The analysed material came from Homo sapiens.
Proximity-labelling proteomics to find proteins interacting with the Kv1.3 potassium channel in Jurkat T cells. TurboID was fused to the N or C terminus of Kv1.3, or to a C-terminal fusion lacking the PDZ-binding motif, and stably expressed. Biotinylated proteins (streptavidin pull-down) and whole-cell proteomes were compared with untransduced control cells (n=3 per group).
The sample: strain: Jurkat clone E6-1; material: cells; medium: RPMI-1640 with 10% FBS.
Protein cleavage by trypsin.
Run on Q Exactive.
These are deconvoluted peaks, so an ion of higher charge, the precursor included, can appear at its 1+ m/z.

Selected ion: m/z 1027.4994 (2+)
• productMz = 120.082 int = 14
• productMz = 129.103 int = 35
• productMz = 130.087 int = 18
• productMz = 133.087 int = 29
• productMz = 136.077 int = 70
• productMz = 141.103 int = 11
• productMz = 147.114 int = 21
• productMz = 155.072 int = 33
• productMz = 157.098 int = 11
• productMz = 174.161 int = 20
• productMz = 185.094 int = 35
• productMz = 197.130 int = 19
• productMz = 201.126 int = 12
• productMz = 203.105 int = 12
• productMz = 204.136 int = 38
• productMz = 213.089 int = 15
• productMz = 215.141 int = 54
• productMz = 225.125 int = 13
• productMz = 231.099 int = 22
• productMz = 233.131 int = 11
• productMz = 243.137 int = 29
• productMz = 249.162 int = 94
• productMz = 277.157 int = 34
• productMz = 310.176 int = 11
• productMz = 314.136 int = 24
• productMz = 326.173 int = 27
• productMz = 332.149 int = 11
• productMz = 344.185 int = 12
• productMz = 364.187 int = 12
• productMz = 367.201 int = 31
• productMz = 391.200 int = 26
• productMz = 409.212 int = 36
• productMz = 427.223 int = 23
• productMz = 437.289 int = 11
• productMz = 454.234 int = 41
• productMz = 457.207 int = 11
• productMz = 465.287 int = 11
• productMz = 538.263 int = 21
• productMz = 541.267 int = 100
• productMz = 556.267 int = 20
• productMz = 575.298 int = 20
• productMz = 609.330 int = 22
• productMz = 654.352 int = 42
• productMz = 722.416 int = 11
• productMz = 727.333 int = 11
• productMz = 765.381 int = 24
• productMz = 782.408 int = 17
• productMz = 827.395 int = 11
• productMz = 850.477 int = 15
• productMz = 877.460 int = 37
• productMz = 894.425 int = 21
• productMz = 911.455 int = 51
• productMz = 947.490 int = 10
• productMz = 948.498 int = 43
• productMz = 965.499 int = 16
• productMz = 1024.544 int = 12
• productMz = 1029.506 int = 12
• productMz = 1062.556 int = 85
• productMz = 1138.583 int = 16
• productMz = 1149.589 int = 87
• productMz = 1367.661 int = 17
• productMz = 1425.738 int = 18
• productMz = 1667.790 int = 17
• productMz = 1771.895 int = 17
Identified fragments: nothing assigned
Rank 1: unassigned
Measured neutral mass: 2052.984 Da